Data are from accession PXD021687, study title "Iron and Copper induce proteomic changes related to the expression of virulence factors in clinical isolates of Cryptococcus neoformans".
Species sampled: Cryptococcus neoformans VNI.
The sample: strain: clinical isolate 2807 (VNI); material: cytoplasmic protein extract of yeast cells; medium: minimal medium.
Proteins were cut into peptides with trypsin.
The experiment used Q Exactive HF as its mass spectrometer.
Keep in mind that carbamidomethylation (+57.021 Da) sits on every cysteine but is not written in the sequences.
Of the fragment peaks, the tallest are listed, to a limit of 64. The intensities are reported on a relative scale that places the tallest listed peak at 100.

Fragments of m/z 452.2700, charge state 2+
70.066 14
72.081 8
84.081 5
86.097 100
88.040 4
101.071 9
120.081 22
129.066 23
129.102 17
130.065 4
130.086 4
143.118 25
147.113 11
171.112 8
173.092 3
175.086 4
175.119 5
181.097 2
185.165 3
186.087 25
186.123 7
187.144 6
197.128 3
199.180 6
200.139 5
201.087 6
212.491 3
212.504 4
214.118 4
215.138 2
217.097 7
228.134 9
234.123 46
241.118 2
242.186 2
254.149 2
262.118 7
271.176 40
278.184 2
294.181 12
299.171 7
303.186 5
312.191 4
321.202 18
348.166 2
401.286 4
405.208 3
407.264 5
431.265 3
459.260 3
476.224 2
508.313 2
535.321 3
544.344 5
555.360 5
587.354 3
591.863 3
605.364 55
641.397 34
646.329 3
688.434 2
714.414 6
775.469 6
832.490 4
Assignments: 147.113 = y1 +K; 294.181 = y2 +F; 407.264 = y3 +L; 508.313 = y4 +T; 605.364 = y5 +P; 303.186 = y5++; 775.469 = y7 +GL; 832.490 = y8 +G; 129.066 = b2 +AG; 186.087 = b3 +G; 299.171 = b4 +L; 129.102 = y1-H2O; 130.086 = y1-NH3; 587.354 = y5-H2O; 101.071 = a2; 271.176 = a4; 143.118 = GL-CO internal; 171.112 = GL internal; 187.144 = TL-CO internal; 197.128 = TL-H2O internal; 215.138 = TL internal; 228.134 = GGL internal; 312.191 = LPT internal; 459.260 = PTLF internal; 70.066 = imm P; 84.081 = imm K-NH3; 86.097 = imm L/I; 120.081 = imm F
Peptide matches: {"AGGLPTLFK": "confident, 99%"}
Mods: none; Calculated mass: 902.5226 Da; Error: +3.2 ppm; Backbone bonds with an ion: 8 of 8; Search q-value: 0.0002; Protein: Metallo-beta-lactamase domain-containing protein (CNAG_04789, J9VSL9); Protein's organism: Cryptococcus neoformans; Observed mass: 902.525 Da; Order taken from the database: none